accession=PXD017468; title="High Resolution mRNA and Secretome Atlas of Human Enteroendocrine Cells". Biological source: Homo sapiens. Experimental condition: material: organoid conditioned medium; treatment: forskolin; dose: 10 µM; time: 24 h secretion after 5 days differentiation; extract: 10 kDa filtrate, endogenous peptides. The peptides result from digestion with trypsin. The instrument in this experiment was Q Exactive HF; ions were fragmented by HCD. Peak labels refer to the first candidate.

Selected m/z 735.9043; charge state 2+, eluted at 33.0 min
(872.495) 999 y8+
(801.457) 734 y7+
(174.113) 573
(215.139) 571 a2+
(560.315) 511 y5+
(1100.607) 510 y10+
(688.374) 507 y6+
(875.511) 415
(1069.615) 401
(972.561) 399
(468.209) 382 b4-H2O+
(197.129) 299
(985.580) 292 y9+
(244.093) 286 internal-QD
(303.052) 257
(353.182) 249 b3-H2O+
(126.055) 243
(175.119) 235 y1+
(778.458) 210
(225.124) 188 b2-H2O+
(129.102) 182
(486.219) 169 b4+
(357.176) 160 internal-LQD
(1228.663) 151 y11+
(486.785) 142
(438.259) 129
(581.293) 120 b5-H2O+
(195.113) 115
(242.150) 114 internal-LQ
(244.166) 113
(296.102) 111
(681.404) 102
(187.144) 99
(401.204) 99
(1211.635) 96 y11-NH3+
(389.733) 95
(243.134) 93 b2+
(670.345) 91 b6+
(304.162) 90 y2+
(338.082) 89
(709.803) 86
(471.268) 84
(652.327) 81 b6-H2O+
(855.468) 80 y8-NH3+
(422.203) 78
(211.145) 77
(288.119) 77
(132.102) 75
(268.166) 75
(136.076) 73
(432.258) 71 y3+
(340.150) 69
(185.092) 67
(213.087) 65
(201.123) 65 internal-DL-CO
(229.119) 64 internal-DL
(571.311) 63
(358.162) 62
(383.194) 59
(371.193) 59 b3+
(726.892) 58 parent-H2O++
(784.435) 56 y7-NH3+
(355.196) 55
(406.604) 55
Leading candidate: ELQDLALQGAKER
How sure: confident, 99%
PTMs: none; Elemental formula: C62H107N19O22; Mass error: +7.0 ppm; Bonds covered: 10 of 12; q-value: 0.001; Taxon: Homo sapiens